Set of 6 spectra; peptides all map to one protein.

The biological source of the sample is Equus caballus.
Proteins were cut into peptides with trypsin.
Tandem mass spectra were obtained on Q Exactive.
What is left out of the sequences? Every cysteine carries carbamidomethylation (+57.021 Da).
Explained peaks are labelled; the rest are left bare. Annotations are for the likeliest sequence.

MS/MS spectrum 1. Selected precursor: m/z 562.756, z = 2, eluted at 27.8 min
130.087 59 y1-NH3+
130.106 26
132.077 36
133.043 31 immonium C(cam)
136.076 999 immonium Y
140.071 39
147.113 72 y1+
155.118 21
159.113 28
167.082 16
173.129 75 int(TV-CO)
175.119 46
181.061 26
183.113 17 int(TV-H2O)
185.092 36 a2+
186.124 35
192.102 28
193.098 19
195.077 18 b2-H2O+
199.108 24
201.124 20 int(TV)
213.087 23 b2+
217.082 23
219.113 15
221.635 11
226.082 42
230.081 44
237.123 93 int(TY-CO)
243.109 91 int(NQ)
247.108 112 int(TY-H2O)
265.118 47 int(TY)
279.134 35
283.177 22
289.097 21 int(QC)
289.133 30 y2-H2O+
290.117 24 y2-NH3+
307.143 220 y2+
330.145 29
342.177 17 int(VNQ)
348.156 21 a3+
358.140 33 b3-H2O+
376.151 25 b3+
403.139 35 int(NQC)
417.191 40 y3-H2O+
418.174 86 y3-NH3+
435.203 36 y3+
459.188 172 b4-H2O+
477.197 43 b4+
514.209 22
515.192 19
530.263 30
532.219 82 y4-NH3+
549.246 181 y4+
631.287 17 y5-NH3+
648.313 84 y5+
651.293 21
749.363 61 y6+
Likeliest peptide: (-17.03)-QTYTVNQCK (firm)

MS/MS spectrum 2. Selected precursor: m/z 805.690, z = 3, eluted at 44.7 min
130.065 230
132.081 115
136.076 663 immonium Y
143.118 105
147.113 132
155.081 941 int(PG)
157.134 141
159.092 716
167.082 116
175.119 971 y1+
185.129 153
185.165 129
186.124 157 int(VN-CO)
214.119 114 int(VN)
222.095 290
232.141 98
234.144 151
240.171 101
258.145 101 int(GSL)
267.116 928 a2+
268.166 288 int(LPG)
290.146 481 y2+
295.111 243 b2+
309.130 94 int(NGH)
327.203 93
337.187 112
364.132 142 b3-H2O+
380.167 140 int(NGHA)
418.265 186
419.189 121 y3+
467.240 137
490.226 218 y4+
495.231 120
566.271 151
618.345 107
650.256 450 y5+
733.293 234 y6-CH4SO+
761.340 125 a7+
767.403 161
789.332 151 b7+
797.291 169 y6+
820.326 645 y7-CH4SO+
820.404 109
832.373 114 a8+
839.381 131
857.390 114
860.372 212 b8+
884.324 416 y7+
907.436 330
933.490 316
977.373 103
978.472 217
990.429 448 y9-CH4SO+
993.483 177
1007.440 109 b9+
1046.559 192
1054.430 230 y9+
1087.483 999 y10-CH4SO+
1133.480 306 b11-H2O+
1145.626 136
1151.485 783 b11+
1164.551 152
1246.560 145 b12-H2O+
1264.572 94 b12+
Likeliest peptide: MYSVNGHAFGSLPGLSM(+15.99)CAEDR (firm)

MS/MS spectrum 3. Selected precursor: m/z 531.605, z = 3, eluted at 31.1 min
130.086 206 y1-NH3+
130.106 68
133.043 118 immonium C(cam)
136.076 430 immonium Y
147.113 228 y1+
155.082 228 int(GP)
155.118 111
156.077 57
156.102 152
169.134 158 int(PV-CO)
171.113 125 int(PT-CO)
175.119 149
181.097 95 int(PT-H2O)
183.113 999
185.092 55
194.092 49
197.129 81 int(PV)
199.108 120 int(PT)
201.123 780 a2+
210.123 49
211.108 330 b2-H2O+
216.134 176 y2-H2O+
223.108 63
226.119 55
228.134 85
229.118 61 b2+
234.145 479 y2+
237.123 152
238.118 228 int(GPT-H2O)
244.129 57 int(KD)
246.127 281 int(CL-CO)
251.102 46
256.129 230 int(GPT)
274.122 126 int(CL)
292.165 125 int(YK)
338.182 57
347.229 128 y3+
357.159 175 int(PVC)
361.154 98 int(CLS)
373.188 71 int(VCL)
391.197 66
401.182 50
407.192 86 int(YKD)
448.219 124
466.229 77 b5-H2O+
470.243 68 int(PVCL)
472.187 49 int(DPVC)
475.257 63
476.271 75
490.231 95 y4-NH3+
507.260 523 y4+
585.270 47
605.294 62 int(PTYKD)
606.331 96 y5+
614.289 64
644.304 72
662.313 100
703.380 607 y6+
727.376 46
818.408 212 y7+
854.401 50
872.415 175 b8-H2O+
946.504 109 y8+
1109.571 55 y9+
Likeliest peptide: EVGPTYKDPVCLSK (firm)

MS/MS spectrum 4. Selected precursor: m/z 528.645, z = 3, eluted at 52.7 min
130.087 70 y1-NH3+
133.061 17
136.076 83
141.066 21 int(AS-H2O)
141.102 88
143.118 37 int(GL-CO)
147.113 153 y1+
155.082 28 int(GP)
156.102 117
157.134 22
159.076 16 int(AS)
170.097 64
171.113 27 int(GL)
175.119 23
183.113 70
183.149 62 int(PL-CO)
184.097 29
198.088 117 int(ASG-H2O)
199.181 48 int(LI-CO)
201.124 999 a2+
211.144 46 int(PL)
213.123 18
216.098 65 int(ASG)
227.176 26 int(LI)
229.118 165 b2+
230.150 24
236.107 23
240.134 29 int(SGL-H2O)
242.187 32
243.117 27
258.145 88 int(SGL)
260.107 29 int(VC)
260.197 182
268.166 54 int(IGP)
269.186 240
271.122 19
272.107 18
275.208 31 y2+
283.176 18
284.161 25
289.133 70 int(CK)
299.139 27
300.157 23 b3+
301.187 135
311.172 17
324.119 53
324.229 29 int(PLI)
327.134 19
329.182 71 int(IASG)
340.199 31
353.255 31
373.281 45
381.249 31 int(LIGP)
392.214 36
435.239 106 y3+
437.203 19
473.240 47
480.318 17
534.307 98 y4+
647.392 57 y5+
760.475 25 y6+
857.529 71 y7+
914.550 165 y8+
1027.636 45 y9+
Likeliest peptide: DIASGLIGPLIVCKK (firm)

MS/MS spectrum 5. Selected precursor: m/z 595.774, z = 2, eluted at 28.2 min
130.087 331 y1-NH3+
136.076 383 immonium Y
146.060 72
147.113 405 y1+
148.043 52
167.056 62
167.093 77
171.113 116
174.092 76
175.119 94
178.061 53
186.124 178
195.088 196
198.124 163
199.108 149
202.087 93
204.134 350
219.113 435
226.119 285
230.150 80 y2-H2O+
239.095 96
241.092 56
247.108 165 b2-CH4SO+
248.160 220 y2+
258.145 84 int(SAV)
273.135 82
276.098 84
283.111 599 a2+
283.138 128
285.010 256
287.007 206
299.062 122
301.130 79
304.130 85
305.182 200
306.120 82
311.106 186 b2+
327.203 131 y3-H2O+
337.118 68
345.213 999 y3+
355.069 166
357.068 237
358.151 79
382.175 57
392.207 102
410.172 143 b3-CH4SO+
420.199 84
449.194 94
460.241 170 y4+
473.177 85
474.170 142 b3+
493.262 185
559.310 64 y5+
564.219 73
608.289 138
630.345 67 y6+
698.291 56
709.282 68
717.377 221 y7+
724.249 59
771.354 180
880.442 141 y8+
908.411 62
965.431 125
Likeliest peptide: M(+15.99)YYSAVDPTK (firm)

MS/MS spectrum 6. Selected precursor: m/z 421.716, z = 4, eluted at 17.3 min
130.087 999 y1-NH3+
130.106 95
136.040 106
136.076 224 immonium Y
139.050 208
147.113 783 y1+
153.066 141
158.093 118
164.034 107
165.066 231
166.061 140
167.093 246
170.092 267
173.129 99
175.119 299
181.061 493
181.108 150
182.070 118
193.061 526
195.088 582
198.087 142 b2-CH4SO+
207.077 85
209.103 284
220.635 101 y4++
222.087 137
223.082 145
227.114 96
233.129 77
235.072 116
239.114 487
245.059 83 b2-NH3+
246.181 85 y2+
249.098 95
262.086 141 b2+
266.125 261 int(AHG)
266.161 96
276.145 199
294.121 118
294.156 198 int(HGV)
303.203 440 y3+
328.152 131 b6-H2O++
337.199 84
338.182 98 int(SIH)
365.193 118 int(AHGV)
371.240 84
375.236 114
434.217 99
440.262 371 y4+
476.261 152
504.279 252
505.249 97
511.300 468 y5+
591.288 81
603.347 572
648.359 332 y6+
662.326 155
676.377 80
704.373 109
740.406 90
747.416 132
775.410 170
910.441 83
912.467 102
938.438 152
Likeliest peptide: NM(+15.99)ASRPYSIHAHGVK (firm)

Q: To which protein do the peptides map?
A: Ceruloplasmin (CP, F6PQ46).

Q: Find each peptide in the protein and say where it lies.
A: DIASGLIGPLIVCKK (187-201), MYSVNGHAFGSLPGLSMCAEDR (258-279), EVGPTYKDPVCLSK (523-536), MYYSAVDPTK (537-546), QTYTVNQCK (710-718), NMASRPYSIHAHGVK (826-840).

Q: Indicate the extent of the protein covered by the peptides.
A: The peptides include 85 of the 1066 residues of the protein (8%).